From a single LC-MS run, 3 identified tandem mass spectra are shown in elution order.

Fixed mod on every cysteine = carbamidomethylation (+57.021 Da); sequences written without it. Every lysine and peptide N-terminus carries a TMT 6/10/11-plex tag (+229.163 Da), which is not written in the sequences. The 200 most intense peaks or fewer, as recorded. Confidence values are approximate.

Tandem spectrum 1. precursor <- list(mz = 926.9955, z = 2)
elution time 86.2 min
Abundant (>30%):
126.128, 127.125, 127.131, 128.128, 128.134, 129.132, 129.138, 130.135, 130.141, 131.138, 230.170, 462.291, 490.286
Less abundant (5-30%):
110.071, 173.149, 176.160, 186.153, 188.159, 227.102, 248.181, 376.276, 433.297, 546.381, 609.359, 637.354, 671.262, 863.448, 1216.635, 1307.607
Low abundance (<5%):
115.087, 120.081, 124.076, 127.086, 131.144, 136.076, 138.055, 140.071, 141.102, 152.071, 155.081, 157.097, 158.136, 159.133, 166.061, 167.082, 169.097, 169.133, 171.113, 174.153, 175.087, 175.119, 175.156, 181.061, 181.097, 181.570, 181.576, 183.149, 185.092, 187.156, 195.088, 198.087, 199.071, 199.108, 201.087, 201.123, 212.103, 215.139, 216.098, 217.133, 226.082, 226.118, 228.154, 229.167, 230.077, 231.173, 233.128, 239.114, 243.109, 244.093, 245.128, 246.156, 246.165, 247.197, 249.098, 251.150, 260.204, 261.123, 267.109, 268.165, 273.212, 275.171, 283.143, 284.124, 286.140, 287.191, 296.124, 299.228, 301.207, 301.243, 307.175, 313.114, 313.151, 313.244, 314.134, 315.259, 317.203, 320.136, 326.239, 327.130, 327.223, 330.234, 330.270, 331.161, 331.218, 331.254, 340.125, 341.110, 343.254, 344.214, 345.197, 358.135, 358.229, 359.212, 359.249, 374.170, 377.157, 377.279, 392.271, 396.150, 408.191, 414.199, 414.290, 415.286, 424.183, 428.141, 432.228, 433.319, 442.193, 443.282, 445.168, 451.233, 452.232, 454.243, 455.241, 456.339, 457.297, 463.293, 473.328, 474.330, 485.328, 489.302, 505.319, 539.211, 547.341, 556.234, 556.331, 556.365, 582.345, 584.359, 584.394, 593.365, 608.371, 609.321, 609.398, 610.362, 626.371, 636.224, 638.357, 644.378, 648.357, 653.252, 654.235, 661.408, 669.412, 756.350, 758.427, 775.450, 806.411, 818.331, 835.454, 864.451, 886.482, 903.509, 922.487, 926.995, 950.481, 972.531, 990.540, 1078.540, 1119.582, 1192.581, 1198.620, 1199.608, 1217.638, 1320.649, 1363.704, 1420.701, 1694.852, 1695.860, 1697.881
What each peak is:
* 376.28 = y1 +K
* 433.30 = y2 +G
* 546.38 = y3 +I
* 661.41 = y4 +D
* 775.45 = y5 +N
* 903.51 = y6 +Q
* 990.54 = y7 +S
* 1119.58 = y8 +E
* 1216.64 = y9 +P
* 1363.70 = y10 +F
* 327.22 = b1 +P
* 490.29 = b2 +Y
* 637.35 = b3 +F
* 863.45 = b5 +PE
* 950.48 = b6 +S
* 1078.54 = b7 +Q
* 1192.58 = b8 +N
* 1307.61 = b9 +D
* 1420.70 = b10 +I
* 359.25 = y1-NH3
* 415.29 = y2-H2O
* 644.38 = y4-NH3
* 758.43 = y5-NH3
* 886.48 = y6-NH3
* 972.53 = y7-H2O
* 1198.62 = y9-H2O
* 1199.61 = y9-NH3
* 299.23 = a1
* 462.29 = a2
* 609.36 = a3
* 835.45 = a5
* 922.49 = a6
* 927.00 = precursor(2+)
* 171.11 = int(IG)
* 198.09 = int(SQ-H2O)
* 199.11 = int(PE-CO)
* 216.10 = int(SQ)
* 217.13 = int(FP-CO)
* 227.10 = int(PE)
* 230.08 = int(ND)
* 243.11 = int(QN)
* 245.13 = int(FP)
* 286.14 = int(DIG)
* 296.12 = int(PES-H2O)
* 314.13 = int(PES)
* 358.14 = int(QND)
* 374.17 = int(FPE)
* 408.19 = int(YFP)
* 442.19 = int(PESQ)
* 445.17 = int(SQND)
* 556.23 = int(PESQN)
* 671.26 = int(PESQND)
* 120.08 = F immonium
* 136.08 = Y immonium
* 230.17 = tag ion
* 126.13 = reporter ion
* 127.13 = reporter ion
* 127.13 = reporter ion
* 128.13 = reporter ion
* 128.13 = reporter ion
* 129.13 = reporter ion
* 129.14 = reporter ion
* 130.14 = reporter ion
* 130.14 = reporter ion
* 131.14 = reporter ion
* 131.14 = reporter ion
* 231.17 = tag ion isotope
* 377.28 = y1 isotope
* 463.29 = a2 isotope
* 610.36 = a3 isotope
* 638.36 = b3 isotope
* 864.45 = b5 isotope
* 1217.64 = y9 isotope
Proposed sequence: PYFPESQNDIGK (prob. 0.99)
Precursor mass error: -0.4 ppm; Intensity explained: 82%; Cleavages seen: 11 of 11; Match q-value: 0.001; From protein: Ankyrin-3 (Ank3, G5E8K5); Species: Mus musculus

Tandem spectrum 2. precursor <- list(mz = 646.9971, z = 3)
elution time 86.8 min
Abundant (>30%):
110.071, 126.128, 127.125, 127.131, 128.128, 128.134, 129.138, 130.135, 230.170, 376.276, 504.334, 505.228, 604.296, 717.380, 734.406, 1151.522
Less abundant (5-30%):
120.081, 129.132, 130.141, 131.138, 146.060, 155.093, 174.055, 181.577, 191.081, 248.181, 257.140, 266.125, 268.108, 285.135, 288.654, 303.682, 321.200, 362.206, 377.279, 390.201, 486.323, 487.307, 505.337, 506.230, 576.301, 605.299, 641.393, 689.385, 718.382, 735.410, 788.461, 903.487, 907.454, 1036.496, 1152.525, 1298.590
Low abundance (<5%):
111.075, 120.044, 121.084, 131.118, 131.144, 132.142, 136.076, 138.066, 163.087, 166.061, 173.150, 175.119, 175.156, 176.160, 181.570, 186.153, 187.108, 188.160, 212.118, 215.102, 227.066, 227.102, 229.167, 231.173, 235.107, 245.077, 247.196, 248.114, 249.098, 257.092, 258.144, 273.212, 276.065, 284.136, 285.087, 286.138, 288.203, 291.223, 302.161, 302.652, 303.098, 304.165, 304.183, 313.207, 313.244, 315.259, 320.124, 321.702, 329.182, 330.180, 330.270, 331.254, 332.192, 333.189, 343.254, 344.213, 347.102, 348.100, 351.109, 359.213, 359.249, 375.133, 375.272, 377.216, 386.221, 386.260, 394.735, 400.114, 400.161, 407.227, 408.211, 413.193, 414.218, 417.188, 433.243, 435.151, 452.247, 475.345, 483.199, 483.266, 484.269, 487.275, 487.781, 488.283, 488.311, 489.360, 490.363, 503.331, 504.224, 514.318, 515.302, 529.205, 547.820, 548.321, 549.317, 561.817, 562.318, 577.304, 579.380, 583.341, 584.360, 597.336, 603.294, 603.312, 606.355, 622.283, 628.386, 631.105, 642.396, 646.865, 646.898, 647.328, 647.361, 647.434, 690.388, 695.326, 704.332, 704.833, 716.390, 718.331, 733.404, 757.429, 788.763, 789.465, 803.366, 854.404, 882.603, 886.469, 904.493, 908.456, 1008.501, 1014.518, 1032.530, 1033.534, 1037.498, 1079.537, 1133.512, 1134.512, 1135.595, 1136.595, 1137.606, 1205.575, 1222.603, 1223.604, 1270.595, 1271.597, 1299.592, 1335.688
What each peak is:
* 376.28 = y1 +K
* 504.33 = y2 +Q
* 641.39 = y3 +H
* 321.20 = y3(2+)
* 788.46 = y4 +F
* 394.74 = y4(2+)
* 903.49 = y5 +D
* 452.25 = y5(2+)
* 1032.53 = y6 +E
* 1222.60 = y7 +W(+3.99)
* 1335.69 = y8 +L
* 390.20 = b1 +C
* 505.23 = b2 +D
* 604.30 = b3 +V
* 717.38 = b4 +L
* 907.45 = b5 +W(+3.99)
* 1036.50 = b6 +E
* 1151.52 = b7 +D
* 1298.59 = b8 +F
* 718.33 = b9(2+) +H
* 359.25 = y1-NH3
* 486.32 = y2-H2O
* 487.31 = y2-NH3
* 386.22 = y4-NH3(2+)
* 886.47 = y5-NH3
* 1014.52 = y6-H2O
* 1205.58 = y7-NH3
* 603.29 = y7-NH3(2+)
* 1133.51 = b7-H2O
* 362.21 = a1
* 576.30 = a3
* 689.39 = a4
* 1008.50 = a6
* 1270.60 = a8
* 187.11 = int(DV-CO)
* 215.10 = int(DV)
* 227.07 = int(ED-H2O)
* 245.08 = int(ED)
* 257.14 = int(FH-CO)
* 266.13 = int(HQ)
* 285.14 = int(FH)
* 304.17 = int(LW(+3.99))
* 320.12 = int(W(+3.99)E)
* 400.16 = int(DFH)
* 413.19 = int(FHQ)
* 435.15 = int(W(+3.99)ED)
* 529.21 = int(EDFH)
* 110.07 = H immonium
* 120.08 = F immonium
* 230.17 = tag ion
* 126.13 = reporter ion
* 127.13 = reporter ion
* 127.13 = reporter ion
* 128.13 = reporter ion
* 128.13 = reporter ion
* 129.13 = reporter ion
* 129.14 = reporter ion
* 130.14 = reporter ion
* 130.14 = reporter ion
* 131.14 = reporter ion
* 131.14 = reporter ion
* 111.08 = H immonium isotope
* 121.08 = F immonium isotope
* 132.14 = reporter ion isotope
* 231.17 = tag ion isotope
* 258.14 = int(FH-CO) isotope
* 286.14 = int(FH) isotope
* 321.70 = y3(2+) isotope
* 377.28 = y1 isotope
* 488.31 = y2-NH3 isotope
* 505.34 = y2 isotope
* 506.23 = b2 isotope
* 577.30 = a3 isotope
* 605.30 = b3 isotope
* 642.40 = y3 isotope
* 690.39 = a4 isotope
* 718.38 = b4 isotope
* 789.47 = y4 isotope
* 904.49 = y5 isotope
* 908.46 = b5 isotope
* 1033.53 = y6 isotope
* 1037.50 = b6 isotope
* 1134.51 = b7-H2O isotope
* 1152.53 = b7 isotope
* 1223.60 = y7 isotope
* 1271.60 = a8 isotope
* 1299.59 = b8 isotope
Proposed sequence: CDVLW(+3.99)EDFHQK (prob. 0.90)
Precursor mass error: -0.9 ppm; Intensity explained: 79%; Cleavages seen: 10 of 10; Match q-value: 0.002

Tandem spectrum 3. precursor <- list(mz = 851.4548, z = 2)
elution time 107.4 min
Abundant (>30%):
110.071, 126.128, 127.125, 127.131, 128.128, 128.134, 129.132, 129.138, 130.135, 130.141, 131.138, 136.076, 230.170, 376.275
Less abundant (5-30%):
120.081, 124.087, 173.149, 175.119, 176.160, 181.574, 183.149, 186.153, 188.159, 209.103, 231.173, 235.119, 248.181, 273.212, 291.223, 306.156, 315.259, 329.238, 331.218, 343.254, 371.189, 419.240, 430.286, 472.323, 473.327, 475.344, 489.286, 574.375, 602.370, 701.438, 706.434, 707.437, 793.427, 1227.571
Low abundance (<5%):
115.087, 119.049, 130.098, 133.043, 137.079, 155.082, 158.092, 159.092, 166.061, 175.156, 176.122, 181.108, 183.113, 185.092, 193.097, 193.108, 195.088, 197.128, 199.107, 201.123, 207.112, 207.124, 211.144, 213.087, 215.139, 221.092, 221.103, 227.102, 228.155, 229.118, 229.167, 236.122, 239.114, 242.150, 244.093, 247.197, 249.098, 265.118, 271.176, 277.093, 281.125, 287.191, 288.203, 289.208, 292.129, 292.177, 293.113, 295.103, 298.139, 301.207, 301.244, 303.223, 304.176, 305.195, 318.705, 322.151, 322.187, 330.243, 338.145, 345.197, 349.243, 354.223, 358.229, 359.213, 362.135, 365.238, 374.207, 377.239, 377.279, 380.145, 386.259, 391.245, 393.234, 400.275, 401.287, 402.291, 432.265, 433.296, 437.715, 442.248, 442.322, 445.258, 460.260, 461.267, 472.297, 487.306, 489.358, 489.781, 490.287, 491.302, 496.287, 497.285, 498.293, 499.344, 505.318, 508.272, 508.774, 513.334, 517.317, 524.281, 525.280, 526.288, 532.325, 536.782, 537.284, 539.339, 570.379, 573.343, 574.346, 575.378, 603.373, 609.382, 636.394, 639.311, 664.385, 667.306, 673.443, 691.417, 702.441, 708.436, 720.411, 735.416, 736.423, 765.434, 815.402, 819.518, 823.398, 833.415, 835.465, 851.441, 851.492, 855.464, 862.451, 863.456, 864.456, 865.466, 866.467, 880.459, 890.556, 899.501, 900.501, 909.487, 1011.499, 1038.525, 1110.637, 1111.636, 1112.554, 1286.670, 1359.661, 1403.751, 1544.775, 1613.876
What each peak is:
* 376.28 = y1 +K
* 475.34 = y2 +V
* 691.42 = y4 +TD
* 909.49 = y6 +SM
* 1038.53 = y7 +E
* 1359.66 = y10 +SSF
* 343.25 = b1 +L
* 430.29 = b2 +S
* 517.32 = b3 +S
* 664.39 = b4 +F
* 793.43 = b5 +E
* 880.46 = b6 +S
* 1011.50 = b7 +M
* 1112.55 = b8 +T
* 1227.57 = b9 +D
* 573.34 = y3-NH3
* 862.45 = b6-H2O
* 315.26 = a1
* 402.29 = a2
* 636.39 = a4
* 765.43 = a5
* 120.08 = F immonium
* 230.17 = tag ion
* 126.13 = reporter ion
* 127.13 = reporter ion
* 127.13 = reporter ion
* 128.13 = reporter ion
* 128.13 = reporter ion
* 129.13 = reporter ion
* 129.14 = reporter ion
* 130.14 = reporter ion
* 130.14 = reporter ion
* 131.14 = reporter ion
* 231.17 = tag ion isotope
* 377.28 = y1 isotope
* 574.35 = y3-NH3 isotope
Proposed sequence: LSSFESMTDVK (prob. 0.90)
Precursor mass error: -6.5 ppm; Intensity explained: 52%; Cleavages seen: 10 of 10; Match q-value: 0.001

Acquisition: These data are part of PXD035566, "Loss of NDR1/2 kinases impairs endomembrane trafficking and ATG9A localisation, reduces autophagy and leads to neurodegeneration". The sample material stems from Mus musculus. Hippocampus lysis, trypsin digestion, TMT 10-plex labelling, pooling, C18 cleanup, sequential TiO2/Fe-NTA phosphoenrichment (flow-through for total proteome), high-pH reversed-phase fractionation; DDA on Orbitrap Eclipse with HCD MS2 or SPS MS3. Conditions of this sample: strain: C57BL/6J background; material: hippocampus; time: postnatal day 20; extract: total proteome (phospho-enrichment flow-through), high-pH reversed-phase fraction; tmt mix: 5 control and 5 Ndr1/2 double knockout hippocampi; fraction: high-pH fraction 4. Proteolysis: trypsin. Spectra from Orbitrap Eclipse, fragmentation method HCD.